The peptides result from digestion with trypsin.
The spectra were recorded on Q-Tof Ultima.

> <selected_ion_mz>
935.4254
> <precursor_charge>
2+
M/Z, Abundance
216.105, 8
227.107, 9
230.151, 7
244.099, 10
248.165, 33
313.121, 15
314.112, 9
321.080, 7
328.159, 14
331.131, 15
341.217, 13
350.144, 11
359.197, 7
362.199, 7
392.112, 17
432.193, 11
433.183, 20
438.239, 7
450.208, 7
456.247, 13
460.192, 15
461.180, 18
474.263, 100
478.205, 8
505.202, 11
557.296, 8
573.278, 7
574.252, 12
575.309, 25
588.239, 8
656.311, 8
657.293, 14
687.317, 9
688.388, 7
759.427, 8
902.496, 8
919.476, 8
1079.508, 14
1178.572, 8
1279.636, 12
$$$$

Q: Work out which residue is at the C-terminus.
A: K, that is, lysine.

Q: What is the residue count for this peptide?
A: 16 residues.

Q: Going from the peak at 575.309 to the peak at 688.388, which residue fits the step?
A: That is a gap of 113.079, so it matches leucine or isoleucine (L/I) (residue mass 113.084).

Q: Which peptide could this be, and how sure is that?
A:
- QSDFLTVC(cam)C(cam)ALTPETK	firm

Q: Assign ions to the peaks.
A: b2 at 216.105, internal-PE at 227.107, y2-H2O at 230.151, y2 at 248.165, b3-H2O at 313.121, b3-NH3 at 314.112, internal-C(cam)C(cam) at 321.080, internal-TPE at 328.159, b3 at 331.131, internal-SDF at 350.144, y3-H2O at 359.197, internal-C(cam)C(cam)A at 392.112, a4 at 450.208, y4-H2O at 456.247, b4-H2O at 460.192, b4-NH3 at 461.180, y4 at 474.263, b4 at 478.205, internal-C(cam)C(cam)AL at 505.202, y5-H2O at 557.296, b5-H2O at 573.278, b5-NH3 at 574.252, y5 at 575.309, y6 at 688.388, y7 at 759.427, y8 at 919.476, y9 at 1079.508, y10 at 1178.572, y11 at 1279.636